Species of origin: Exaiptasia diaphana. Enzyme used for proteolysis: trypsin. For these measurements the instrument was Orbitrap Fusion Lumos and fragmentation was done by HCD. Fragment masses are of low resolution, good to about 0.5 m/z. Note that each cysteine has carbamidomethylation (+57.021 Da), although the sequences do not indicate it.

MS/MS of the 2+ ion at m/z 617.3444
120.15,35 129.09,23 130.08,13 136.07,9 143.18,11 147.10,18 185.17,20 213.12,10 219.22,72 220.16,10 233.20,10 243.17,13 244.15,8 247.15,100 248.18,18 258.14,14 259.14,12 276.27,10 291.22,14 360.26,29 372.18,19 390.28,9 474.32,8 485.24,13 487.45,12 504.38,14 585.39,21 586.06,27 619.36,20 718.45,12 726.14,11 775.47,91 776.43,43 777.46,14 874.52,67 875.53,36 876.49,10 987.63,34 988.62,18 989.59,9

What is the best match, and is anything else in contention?
VFIVGVDNVGSK - 99%

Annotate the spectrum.
147.10 (y1); 291.22 (y3); 390.28 (y4); 504.38 (y5); 619.36 (y6); 718.45 (y7); 775.47 (y8); 874.52 (y9); 987.63 (y10); 247.15 (b2); 360.26 (b3); 129.09 (y1-H2O); 372.18 (y4-H2O); 219.22 (a2); 120.15 (imm. F); 776.43 (y8 13C); 875.53 (y9 13C); 988.62 (y10 13C)

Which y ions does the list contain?
y1, y3, y4, y5, y6, y7, y8, y9 and y10.